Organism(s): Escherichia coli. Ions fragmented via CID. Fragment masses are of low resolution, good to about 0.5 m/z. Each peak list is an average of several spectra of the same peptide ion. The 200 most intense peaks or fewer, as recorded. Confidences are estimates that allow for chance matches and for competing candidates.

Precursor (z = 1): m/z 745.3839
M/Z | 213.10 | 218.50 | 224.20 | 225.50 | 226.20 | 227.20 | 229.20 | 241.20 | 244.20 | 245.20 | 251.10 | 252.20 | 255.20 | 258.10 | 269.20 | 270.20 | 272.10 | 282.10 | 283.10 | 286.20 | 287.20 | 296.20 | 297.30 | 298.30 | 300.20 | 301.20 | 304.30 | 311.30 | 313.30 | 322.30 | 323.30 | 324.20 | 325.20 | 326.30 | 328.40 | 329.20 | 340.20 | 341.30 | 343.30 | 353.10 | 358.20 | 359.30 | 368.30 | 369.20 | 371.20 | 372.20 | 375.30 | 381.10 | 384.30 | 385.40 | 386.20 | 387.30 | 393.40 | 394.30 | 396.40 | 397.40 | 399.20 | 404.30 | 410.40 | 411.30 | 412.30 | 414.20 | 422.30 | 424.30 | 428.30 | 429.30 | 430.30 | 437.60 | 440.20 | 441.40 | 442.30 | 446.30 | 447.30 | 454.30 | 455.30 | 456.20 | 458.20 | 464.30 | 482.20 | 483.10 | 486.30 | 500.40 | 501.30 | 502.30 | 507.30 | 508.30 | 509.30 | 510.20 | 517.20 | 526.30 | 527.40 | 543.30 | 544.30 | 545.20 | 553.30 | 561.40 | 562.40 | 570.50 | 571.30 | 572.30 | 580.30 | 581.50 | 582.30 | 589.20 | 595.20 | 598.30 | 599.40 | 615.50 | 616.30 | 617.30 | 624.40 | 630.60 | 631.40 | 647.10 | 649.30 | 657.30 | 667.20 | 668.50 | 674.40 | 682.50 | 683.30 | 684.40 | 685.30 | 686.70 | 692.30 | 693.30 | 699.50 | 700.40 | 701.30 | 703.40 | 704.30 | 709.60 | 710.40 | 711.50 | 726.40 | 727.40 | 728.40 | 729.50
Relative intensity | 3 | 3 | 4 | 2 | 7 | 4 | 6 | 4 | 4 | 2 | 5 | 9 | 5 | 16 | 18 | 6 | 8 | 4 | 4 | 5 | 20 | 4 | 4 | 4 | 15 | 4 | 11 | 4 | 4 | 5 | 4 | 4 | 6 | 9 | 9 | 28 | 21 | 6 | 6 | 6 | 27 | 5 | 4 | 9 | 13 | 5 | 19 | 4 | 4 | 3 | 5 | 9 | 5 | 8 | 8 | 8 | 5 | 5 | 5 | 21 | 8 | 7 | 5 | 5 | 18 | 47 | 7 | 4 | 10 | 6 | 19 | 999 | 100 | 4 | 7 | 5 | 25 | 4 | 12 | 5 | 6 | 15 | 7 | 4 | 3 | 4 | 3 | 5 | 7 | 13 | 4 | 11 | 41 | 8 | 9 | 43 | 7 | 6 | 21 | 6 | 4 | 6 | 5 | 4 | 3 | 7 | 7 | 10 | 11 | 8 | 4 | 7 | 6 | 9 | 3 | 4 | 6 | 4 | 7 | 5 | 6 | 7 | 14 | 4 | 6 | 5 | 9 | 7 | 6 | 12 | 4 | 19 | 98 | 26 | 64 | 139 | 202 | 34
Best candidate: AIDAAER
Estimated confidence: 99%
PTMs: none
Calculated mass: 744.3766 Da
From protein: Lactaldehyde dehydrogenase (aldA, P25553)
Position in protein: 49-55
Species: Escherichia coli
Order not fixed by the main ion series: A1-I2, A4-E6
Peak assignments: 446.30: y4, 447.30: y4 isotope, 561.40: y5, 562.40: y5 isotope, 571.30: b6, 572.30: b6 isotope, 727.40: parent-H2O, 728.40: parent-NH3